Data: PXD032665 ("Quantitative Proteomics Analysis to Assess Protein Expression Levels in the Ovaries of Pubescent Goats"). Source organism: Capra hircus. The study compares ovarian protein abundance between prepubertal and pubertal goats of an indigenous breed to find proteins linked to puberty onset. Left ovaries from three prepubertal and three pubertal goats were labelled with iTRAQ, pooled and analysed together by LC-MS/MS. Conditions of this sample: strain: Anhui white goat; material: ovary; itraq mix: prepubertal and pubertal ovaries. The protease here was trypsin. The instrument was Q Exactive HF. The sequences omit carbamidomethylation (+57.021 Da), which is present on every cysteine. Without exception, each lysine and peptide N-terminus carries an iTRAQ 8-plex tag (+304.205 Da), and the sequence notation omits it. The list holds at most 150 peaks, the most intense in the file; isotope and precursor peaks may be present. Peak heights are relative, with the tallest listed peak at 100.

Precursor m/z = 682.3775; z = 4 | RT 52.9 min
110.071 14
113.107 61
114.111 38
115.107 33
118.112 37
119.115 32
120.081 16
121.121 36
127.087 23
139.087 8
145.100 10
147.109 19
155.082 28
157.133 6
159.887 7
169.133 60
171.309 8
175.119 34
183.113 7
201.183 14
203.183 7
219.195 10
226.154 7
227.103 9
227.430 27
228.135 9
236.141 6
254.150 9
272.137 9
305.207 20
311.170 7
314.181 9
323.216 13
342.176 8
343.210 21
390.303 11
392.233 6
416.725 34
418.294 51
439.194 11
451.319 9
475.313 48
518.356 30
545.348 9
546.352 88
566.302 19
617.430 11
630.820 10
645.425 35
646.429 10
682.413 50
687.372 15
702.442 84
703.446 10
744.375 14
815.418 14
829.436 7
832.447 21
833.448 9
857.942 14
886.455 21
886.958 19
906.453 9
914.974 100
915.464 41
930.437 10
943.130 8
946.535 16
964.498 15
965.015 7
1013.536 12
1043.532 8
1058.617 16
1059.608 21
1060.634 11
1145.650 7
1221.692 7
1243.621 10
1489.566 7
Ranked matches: {"LGAVGPVGGGGLNLEALDMTTRPAR": "confident, 99%"}
Modifications: only the fixed ones; Chemical formula: C110[13C]7H200N35[15N]O36S; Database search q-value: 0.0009; Neutral mass: 2725.481 Da
Fragment matches:
reporter	113.107
reporter	114.111
reporter	115.107
reporter	118.112
reporter	119.115
reporter	121.121
internal-GP-CO	127.087
internal-GP	155.082
y1	175.119
internal-LN	228.135
internal-VGP	254.150
internal-GPVG	311.170
internal-GGLN	342.176
y3	343.210
a1	390.303
y7 2+	416.725
b1	418.294
b2	475.313
a3	518.356
b3	546.352
y10 2+	566.302
a4	617.430
y11 2+	630.820
b4	645.425
b4 13C	646.429
y12 2+	687.372
b5	702.442
b5 13C	703.446
y13 2+	744.375
y7-NH3	815.418
y15 2+	829.436
y7	832.447
y7 13C	833.448
y16 2+	857.942
y17 2+	886.455
y17 2+ 13C	886.958
y18-NH3 2+	906.453
y18 2+	914.974
y8-NH3	930.437
y19 2+	964.498
y9-NH3	1043.532
y11-NH3	1243.621